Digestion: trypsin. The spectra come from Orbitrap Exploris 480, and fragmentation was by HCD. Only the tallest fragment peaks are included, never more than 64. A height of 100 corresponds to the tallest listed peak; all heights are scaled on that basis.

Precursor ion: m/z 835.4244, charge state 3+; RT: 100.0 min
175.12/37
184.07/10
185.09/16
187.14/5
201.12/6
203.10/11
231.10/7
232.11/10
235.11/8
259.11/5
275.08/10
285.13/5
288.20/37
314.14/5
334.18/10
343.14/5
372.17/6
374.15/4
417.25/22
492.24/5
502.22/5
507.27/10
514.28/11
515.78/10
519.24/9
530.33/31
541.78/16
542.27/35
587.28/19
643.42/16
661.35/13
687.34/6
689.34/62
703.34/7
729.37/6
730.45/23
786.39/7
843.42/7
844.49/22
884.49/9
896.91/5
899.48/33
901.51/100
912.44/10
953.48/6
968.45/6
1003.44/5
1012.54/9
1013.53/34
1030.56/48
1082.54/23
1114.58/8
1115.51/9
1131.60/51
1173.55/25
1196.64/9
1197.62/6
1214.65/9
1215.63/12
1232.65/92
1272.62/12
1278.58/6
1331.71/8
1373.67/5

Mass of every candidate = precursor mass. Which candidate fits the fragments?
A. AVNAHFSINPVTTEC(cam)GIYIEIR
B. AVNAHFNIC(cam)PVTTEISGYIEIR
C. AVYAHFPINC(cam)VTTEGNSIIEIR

C
Count the b and y ions that match: 4 for A, 4 for B and 24 for C.

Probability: 99%
Assignments:
m/z 175.12: y1
m/z 185.09: TT-H2O internal
m/z 201.12: VT internal
m/z 203.10: TT internal
m/z 231.10: TE internal
m/z 235.11: YA internal
m/z 259.11: GNS internal
m/z 275.08: NC(cam) internal
m/z 285.13: HF internal
m/z 288.20: y2
m/z 334.18: b3
m/z 372.17: YAH internal
m/z 374.15: NC(cam)V internal
m/z 417.25: y3
m/z 507.27: b9++
m/z 514.28: a5
m/z 515.78: y9++
m/z 519.24: YAHF internal
m/z 530.33: y4
m/z 542.27: b5
m/z 587.28: b10++
m/z 643.42: y5
m/z 661.35: a6
m/z 687.34: b12++
m/z 689.34: b6
m/z 730.45: y6
m/z 786.39: b7
m/z 844.49: y7
m/z 884.49: y8-NH3
m/z 899.48: b8
m/z 901.51: y8
m/z 1012.54: y9-H2O
m/z 1013.53: b9
m/z 1030.56: y9
m/z 1114.58: y10-NH3
m/z 1131.60: y10
m/z 1173.55: b10
m/z 1214.65: y11-H2O
m/z 1215.63: y11-NH3
m/z 1232.65: y11
m/z 1272.62: b11
m/z 1373.67: b12